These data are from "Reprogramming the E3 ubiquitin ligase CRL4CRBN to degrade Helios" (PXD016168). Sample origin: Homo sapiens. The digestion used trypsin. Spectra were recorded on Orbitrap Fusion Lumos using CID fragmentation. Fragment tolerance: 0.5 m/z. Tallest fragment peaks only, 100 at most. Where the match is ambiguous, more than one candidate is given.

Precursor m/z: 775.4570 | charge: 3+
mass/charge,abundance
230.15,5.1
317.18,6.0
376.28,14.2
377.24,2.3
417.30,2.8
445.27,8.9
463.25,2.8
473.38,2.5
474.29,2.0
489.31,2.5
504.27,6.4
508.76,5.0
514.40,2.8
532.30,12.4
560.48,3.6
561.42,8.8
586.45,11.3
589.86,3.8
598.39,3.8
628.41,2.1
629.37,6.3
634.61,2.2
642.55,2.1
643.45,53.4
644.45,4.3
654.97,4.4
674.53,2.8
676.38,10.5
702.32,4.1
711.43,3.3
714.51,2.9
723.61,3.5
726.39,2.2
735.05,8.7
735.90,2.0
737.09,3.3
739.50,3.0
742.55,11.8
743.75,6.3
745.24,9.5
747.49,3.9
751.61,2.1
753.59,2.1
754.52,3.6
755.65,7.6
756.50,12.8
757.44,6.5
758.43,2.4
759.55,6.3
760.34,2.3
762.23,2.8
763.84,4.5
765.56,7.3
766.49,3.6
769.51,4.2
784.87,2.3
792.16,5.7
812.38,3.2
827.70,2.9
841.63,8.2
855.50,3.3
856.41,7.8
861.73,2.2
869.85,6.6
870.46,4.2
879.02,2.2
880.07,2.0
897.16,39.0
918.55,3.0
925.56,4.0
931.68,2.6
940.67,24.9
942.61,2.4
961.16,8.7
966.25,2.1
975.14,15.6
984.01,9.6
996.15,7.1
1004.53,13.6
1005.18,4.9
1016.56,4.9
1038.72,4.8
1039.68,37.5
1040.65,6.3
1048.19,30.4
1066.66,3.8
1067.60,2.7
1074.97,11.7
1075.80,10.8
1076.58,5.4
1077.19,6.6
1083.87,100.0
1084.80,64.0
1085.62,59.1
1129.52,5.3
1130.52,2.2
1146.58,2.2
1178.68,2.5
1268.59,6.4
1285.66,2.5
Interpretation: (+229.16)-SQSPINC(+57.02)IRPSVLGPLK(+229.16)
How sure: secure, 99%
Modifications: a TMT 6/10/11-plex tag on the N-terminus, carbamidomethylation on C7 and a TMT 6/10/11-plex tag on K17
Molecular formula: C97[13C]8H180N26[15N]2O28S
Calculated mass: 2323.3452 Da
Precursor mass error: +1.7 ppm
Bond coverage: 16 of 16
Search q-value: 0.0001
From protein: PPP2R1A-PPP2R2A-interacting phosphatase regulator 1 (PABIR1, Q96E09)
Species: Homo sapiens
Measured neutral mass: 2323.349 Da
Assignments: b_1 at 317.18, y_1 at 376.28, y_1 iso1 at 377.24, a_2 at 417.30, b_2 at 445.27, y_2 at 489.31, a_3 at 504.27, b_3 at 532.30, y_3 at 586.45, b_4 at 629.37, y_4 at 643.45, y_4 iso1 at 644.45, y_10++ at 654.97, y_11++ at 735.05, y_5-NH3 at 739.50, b_5 at 742.55, y_5 at 756.50, y_5 iso1 at 757.44, b_13++ at 841.63, y_6 at 855.50, b_6 at 856.41, y_14++ at 897.16, b_15++ at 918.55, y_7-NH3 at 925.56, y_15++ at 940.67, y_7 at 942.61, b_16++ at 975.14, y_16++ at 1004.53, b_7 at 1016.56, y_8 at 1039.68, y_8 iso1 at 1040.65, b_8 at 1129.52, b_8 iso1 at 1130.52, b_9 at 1285.66